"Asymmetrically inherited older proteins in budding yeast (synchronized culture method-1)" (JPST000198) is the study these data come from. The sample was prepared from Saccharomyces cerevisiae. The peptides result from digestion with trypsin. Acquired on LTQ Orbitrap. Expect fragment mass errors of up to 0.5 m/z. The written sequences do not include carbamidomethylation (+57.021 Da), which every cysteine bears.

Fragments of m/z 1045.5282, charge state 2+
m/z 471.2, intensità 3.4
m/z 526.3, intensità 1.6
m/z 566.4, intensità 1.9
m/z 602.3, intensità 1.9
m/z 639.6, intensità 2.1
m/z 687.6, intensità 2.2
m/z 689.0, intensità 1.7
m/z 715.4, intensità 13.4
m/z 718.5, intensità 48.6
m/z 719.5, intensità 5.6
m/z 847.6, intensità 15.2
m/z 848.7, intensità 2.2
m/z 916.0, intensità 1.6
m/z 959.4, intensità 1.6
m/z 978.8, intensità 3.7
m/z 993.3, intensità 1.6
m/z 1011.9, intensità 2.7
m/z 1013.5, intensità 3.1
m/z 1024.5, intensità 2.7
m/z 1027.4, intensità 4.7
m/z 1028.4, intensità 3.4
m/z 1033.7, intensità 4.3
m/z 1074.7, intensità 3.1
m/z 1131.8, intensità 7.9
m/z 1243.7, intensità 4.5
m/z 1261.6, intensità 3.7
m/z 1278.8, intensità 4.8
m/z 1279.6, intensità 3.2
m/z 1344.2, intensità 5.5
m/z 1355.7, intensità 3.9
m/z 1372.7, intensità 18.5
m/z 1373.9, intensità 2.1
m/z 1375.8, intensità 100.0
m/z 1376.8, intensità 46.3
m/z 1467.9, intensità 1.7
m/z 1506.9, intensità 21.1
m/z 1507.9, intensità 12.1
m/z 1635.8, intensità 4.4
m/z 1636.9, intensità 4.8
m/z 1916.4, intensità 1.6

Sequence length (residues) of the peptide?
The peptide is 18 residues long.

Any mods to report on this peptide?
No, none to report.

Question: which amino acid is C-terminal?
R, arginine.

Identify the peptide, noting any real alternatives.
{"LPLMEMPFGNIEPLGFER": "99%"}

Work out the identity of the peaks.
mz,ion
566.4,b5-H2O
715.4,b6
718.5,y6
719.5,y6 isotope
847.6,y7
848.7,y7 isotope
1074.7,y9
1131.8,y10
1243.7,b11
1278.8,y11
1279.6,y11 isotope
1355.7,b12-NH3
1372.7,b12
1375.8,y12
1376.8,y12 isotope
1506.9,y13
1507.9,y13 isotope
1635.8,y14
1636.9,y14 isotope

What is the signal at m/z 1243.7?
The ion observed at m/z 1243.7 is b11. It represents the first 11 residues (LPLMEMPFGNI), charge 1+.

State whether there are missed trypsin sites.
Missed cleavages: none.